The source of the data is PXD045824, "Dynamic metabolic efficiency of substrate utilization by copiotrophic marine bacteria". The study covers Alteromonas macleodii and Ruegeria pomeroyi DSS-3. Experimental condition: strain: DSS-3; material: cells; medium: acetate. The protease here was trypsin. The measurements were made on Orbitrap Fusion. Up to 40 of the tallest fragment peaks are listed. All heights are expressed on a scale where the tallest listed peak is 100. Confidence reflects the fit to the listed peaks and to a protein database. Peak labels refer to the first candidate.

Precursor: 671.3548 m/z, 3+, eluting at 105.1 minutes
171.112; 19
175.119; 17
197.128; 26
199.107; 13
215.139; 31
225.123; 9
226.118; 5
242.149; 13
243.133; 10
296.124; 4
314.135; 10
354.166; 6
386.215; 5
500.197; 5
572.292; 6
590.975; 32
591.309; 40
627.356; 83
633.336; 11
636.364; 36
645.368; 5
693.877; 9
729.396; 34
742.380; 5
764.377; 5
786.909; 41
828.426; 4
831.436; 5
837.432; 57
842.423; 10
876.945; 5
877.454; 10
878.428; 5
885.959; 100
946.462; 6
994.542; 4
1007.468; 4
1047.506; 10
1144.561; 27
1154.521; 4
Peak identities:
internal AV 171.112
y1+ 175.119
internal PT 199.107
b3+ 242.149
internal PTD-H2O 296.124
internal PTD 314.135
internal PTDAD 500.197
y16+++ 590.975
y16+++ M+1 591.309
y6+ 627.356
y11++ 636.364
y12++ 693.877
y13++ 729.396
y7+ 742.380
y14++ 786.909
y15-H2O++ 828.426
y15++ 837.432
y16-H2O++ 876.945
y16-NH3++ 877.454
y16++ 885.959
y9-NH3+ 994.542
First choice: GALPTDADFLLRDPAVNAR, secure, 99%
Modifications: none
Chemical formula: C88H142N26O28
Calculated mass: 2011.0487 Da
Precursor mass error: -3.0 ppm
Intensity explained: 74%
Backbone bonds with an ion: 9 of 18
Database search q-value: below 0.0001
Species: Ruegeria pomeroyi
Observed mass: 2011.043 Da
Order not shown by the fragments: G1-L3, F9-R12, P14-A18